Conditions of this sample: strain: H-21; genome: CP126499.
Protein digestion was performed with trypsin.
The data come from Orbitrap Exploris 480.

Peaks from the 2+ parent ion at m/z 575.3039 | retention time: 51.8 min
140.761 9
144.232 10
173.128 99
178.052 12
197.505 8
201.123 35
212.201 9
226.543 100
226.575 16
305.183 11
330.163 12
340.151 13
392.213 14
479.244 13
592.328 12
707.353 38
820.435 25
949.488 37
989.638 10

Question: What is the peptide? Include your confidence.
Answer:
* SLEIDLSSGTK | near certain

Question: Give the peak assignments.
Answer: y3 at 305.183, y4 at 392.213, y5 at 479.244, y6 at 592.328, y7 at 707.353, y8 at 820.435, y9 at 949.488, b2 at 201.123, b3 at 330.163, a2 at 173.128

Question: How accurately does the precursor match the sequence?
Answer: We calculate m/z 575.3035, so the error is +0.7 ppm.

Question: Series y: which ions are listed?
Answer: y3, y4, y5, y6, y7, y8 and y9.